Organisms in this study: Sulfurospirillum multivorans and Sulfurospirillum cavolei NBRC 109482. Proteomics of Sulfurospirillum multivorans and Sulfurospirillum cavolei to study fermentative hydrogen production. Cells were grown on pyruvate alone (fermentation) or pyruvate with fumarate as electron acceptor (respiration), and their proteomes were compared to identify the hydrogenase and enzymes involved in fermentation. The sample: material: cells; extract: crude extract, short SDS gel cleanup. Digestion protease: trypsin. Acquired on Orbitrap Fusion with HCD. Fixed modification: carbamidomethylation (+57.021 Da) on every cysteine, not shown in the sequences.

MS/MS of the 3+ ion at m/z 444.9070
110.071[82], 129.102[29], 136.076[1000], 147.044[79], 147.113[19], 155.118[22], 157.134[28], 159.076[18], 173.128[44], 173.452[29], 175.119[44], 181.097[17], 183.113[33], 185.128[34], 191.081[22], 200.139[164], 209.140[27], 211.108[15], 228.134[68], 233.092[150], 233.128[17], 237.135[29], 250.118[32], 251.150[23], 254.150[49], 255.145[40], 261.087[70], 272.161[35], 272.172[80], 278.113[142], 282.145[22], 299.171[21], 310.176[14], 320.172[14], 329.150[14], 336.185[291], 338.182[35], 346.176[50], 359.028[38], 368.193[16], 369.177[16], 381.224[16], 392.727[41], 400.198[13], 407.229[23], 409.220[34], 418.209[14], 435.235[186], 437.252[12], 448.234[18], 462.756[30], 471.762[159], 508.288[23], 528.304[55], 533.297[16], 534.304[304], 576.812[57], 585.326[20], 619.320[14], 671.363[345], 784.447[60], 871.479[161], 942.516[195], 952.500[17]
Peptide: YNIASIHVYPR
Confidence: 99%
Close rivals: none close
Theoretical neutral mass: 1331.6986 Da | Precursor error: +0.4 ppm | Share of listed intensity explained: 84% | Backbone bonds with an ion: 10 of 10 | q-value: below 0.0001 | Source protein: NADH-dependent butanol dehydrogenase A (SMUL_2638, A0AA86AP85) | Position in protein: 162-172 | Taxon: Sulfurospirillum multivorans | Measured neutral mass: 1331.699 Da | Order not fixed by the main ion series: none
Identified fragments: 110.071 (immonium H), 136.076 (immonium Y), 157.134 (internal IA-CO), 159.076 (internal AS), 175.119 (y1), 185.128 (internal IA), 200.139 (internal NI-CO), 209.140 (internal HV-CO), 228.134 (internal NI), 237.135 (internal HV), 250.118 (a2), 251.150 (internal IH), 254.150 (internal IAS-H2O), 255.145 (y2-NH3), 261.087 (b2-NH3), 272.161 (internal IAS), 272.172 (y2), 278.113 (b2), 299.171 (internal NIA), 320.172 (internal SIH-H2O), 336.185 (y5^2), 338.182 (internal SIH), 392.727 (y6^2), 400.198 (internal HVY), 409.220 (internal ASIH), 418.209 (y3-NH3), 435.235 (y3), 437.252 (internal SIHV), 462.756 (y8-H2O^2), 471.762 (y8^2), 528.304 (y9^2), 534.304 (y4), 576.812 (y10-NH3^2), 585.326 (y10^2), 671.363 (y5), 784.447 (y6), 871.479 (y7), 942.516 (y8)